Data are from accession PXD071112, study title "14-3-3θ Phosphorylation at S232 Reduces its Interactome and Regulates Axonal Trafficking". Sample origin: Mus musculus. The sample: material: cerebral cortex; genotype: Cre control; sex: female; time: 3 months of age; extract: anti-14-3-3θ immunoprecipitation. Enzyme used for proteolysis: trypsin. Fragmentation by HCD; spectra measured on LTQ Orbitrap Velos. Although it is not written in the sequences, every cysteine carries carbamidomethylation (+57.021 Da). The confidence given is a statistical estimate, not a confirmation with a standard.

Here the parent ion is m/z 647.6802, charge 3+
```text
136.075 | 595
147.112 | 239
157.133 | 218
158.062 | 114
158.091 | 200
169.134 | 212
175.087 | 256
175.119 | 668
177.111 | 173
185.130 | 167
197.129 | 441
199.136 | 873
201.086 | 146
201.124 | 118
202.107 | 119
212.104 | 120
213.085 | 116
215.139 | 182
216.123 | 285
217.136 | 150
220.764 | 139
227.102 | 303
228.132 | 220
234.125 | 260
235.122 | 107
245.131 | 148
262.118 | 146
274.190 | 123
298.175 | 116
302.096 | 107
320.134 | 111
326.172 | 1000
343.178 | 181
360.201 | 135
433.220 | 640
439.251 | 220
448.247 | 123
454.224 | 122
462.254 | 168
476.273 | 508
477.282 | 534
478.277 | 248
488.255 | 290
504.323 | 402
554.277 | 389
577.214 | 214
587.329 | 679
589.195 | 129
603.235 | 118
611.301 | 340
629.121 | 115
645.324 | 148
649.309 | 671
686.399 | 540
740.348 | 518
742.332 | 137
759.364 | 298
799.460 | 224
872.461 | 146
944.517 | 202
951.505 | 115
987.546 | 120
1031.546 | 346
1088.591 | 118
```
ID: [Delta:H(2)C(2)]-LGELDGEITSTLVVQQGR
Assignment confidence: 90%
Mods: an acetaldehyde adduct on the N-terminus; Share of listed intensity explained: 36%; Cleavages seen: 13 of 17; From protein: Disintegrin and metalloproteinase domain-containing protein 22 (Adam22, Q9R1V6); Organism: Mus musculus; Measured neutral mass: 1940.019 Da; Residues the ladder does not order: L1-G2, S10-L12, Q16-G17
Ions assigned: 158.091 = y1-NH3, 169.134 = a2, 175.119 = y1, 197.129 = b2, 298.175 = a3, 302.096 = int(DGE), 326.172 = b3, 343.178 = y3-NH3, 360.201 = y3, 439.251 = b4, 488.255 = y4, 554.277 = b5, 587.329 = y5, 611.301 = b6, 686.399 = y6, 740.348 = b7, 987.546 = y9, 1088.591 = y10